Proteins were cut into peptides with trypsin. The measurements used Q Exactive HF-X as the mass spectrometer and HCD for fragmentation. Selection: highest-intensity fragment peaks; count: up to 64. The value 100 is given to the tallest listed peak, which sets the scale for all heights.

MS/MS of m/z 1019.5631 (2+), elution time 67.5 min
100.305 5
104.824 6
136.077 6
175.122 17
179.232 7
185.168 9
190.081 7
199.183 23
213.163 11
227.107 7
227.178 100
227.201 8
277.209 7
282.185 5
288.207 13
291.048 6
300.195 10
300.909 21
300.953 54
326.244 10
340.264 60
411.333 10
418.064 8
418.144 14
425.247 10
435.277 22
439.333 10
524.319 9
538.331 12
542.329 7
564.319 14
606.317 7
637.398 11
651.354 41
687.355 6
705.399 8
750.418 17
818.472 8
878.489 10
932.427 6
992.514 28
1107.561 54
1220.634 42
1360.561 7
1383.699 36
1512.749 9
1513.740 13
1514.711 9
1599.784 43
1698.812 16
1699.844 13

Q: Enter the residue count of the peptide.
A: It contains 17 residues.

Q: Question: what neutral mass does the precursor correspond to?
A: 2037.112 Da. Working: subtract the proton mass 1.00728 from the m/z, then multiply by 2.

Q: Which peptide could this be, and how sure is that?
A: LLIVSEYLDNQVSEFLR - firm

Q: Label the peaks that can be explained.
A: [(136.077, "Y immonium"), (175.122, "y1"), (185.168, "internal-IV-CO"), (199.183, "a2"), (213.163, "internal-IV"), (227.178, "b2"), (282.185, "internal-IVS-H2O"), (288.207, "y2"), (300.195, "internal-IVS"), (340.264, "b3"), (435.277, "y3"), (439.333, "b4"), (564.319, "y4"), (637.398, "b6-H2O"), (651.354, "y5"), (750.418, "y6"), (818.472, "b7"), (878.489, "y7"), (992.514, "y8"), (1107.561, "y9"), (1220.634, "y10"), (1383.699, "y11"), (1512.749, "y12"), (1513.740, "y12 13C"), (1599.784, "y13")]

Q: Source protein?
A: DNA polymerase III polC-type (KII88_07480, A0AB35G0L3, Leuconostoc gelidum), residues 600 to 616; the same sequence is also encoded elsewhere (other genes: 2).

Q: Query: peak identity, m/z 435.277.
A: The peak at m/z 435.277 is the ion y3, which here means the last 3 residues (FLR), charge 1+.